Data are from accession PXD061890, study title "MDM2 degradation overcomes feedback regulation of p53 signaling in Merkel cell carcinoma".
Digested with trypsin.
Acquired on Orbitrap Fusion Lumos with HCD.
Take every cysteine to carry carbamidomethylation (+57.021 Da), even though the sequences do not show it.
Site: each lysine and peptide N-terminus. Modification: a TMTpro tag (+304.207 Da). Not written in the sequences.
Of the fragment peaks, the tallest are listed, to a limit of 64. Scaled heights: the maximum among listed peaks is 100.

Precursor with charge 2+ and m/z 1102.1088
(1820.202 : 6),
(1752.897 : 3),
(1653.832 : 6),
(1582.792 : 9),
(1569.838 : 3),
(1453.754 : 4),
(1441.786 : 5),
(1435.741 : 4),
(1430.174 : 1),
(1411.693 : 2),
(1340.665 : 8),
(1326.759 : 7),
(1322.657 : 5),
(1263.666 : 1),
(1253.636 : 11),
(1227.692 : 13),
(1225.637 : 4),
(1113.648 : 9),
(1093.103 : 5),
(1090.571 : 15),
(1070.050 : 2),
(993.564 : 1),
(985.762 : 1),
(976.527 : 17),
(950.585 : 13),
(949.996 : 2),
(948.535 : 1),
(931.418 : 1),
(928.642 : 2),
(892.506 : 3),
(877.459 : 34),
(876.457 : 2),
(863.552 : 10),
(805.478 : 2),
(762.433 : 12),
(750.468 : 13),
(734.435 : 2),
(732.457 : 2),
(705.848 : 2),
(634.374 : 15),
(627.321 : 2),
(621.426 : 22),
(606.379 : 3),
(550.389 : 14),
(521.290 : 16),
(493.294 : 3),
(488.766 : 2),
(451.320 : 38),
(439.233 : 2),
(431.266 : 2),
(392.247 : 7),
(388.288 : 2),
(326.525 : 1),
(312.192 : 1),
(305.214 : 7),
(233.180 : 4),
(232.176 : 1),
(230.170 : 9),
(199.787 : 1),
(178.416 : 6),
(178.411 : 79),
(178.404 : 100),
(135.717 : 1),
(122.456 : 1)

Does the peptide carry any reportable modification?
Nope.

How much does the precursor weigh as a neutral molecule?
M = (m/z − 1.00728) × 2 = 2202.203 Da.

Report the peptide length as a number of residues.
14 residues long.

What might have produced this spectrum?
#1 SEIQDVNYSLEAVK (99%)

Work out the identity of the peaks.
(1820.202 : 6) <?>,
(1752.897 : 3) <b13>,
(1653.832 : 6) <b12>,
(1582.792 : 9) <b11>,
(1569.838 : 3) <y11>,
(1453.754 : 4) <b10>,
(1441.786 : 5) <y10>,
(1435.741 : 4) <b10-H2O>,
(1430.174 : 1) <?>,
(1411.693 : 2) <?>,
(1340.665 : 8) <b9>,
(1326.759 : 7) <y9>,
(1322.657 : 5) <b9-H2O>,
(1263.666 : 1) <?>,
(1253.636 : 11) <b8>,
(1227.692 : 13) <y8>,
(1225.637 : 4) <a8>,
(1113.648 : 9) <y7>,
(1093.103 : 5) <precursor-H2O^2+>,
(1090.571 : 15) <b7>,
(1070.050 : 2) <?>,
(993.564 : 1) <?>,
(985.762 : 1) <?>,
(976.527 : 17) <b6>,
(950.585 : 13) <y6>,
(949.996 : 2) <?>,
(948.535 : 1) <a6>,
(931.418 : 1) <?>,
(928.642 : 2) <?>,
(892.506 : 3) <?>,
(877.459 : 34) <b5>,
(876.457 : 2) <?>,
(863.552 : 10) <y5>,
(805.478 : 2) <?>,
(762.433 : 12) <b4>,
(750.468 : 13) <y4>,
(734.435 : 2) <a4>,
(732.457 : 2) <y4-H2O>,
(705.848 : 2) <?>,
(634.374 : 15) <b3>,
(627.321 : 2) <?>,
(621.426 : 22) <y3>,
(606.379 : 3) <a3>,
(550.389 : 14) <y2>,
(521.290 : 16) <b2>,
(493.294 : 3) <a2>,
(488.766 : 2) <?>,
(451.320 : 38) <y1>,
(439.233 : 2) <?>,
(431.266 : 2) <?>,
(392.247 : 7) <b1>,
(388.288 : 2) <?>,
(326.525 : 1) <?>,
(312.192 : 1) <?>,
(305.214 : 7) <tag ion>,
(233.180 : 4) <?>,
(232.176 : 1) <?>,
(230.170 : 9) <?>,
(199.787 : 1) <?>,
(178.416 : 6) <?>,
(178.411 : 79) <?>,
(178.404 : 100) <?>,
(135.717 : 1) <?>,
(122.456 : 1) <?>

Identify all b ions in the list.
b1, b2, b3, b4, b5, b6, b7, b8, b9, b10, b11, b12 and b13.

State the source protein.
E3 ubiquitin-protein ligase TRIM4 (TRIM4, Q9C037), residues 275 to 288.

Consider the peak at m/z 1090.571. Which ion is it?
Ion: b7. m/z: 1090.571. Corresponds to the first 7 residues (SEIQDVN), charge 1+.

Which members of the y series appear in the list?
y1, y2, y3, y4, y5, y6, y7, y8, y9, y10 and y11.